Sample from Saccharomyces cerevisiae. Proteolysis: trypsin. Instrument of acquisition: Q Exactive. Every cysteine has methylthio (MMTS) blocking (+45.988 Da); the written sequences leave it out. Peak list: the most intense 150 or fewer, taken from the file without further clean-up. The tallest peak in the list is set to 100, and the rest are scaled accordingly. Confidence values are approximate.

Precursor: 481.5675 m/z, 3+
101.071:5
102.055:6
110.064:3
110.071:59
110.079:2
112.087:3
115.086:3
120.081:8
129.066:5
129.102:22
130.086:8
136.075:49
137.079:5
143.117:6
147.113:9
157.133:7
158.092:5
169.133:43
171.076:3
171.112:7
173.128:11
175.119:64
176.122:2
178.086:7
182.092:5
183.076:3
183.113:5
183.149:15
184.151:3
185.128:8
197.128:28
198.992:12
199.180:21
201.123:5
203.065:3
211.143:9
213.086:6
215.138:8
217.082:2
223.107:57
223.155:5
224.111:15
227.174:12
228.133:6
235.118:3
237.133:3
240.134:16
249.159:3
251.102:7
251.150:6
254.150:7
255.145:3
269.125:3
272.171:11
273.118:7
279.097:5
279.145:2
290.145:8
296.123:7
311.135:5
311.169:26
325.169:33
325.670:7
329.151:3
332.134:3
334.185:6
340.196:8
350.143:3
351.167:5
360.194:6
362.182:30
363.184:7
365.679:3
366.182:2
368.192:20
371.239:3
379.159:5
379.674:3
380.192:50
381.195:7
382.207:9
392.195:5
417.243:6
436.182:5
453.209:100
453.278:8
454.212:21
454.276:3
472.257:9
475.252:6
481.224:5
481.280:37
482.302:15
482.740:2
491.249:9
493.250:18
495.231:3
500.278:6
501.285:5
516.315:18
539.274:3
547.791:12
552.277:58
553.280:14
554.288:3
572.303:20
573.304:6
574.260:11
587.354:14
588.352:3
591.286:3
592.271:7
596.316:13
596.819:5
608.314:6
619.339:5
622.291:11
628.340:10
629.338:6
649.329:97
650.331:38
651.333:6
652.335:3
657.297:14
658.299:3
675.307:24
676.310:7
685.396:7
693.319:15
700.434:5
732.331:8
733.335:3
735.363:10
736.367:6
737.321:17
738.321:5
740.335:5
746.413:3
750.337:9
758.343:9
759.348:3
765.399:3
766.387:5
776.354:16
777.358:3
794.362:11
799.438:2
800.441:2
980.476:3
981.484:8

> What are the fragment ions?
175.119 y1 +R
290.145 y2 +D
453.209 y3 +Y
552.277 y4 +V
649.329 y5 +P
325.169 y5++
380.192 b3 +EIH
592.271 b5 +PD
693.319 b6 +T
794.362 b7 +T
158.092 y1-NH3
273.118 y2-NH3
436.182 y3-NH3
362.182 b3-H2O
574.260 b5-H2O
675.307 b6-H2O
776.354 b7-H2O
102.055 a1
215.138 a2
169.133 int(PV-CO)
197.128 int(PV)
213.086 int(PD)
217.082 int(DT)
223.155 int(IH-CO)
235.118 int(HP)
251.102 int(YD-CO)
251.150 int(IH)
279.097 int(YD)
350.143 int(HPD)
360.194 int(PVY)
110.071 imm. H
112.087 imm. R-NH3
136.075 imm. Y
137.079 imm. Y M+1
176.122 y1 M+1
325.670 y5++ M+1
363.184 b3-H2O M+1
381.195 b3 M+1
454.212 y3 M+1
553.280 y4 M+1
554.288 y4 M+2
650.331 y5 M+1
651.333 y5 M+2
652.335 y5 M+3
676.310 b6-H2O M+1
777.358 b7-H2O M+1

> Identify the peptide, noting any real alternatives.
EIHPDTTPVYDR
Reliability: confident
Alternative assignments: nothing close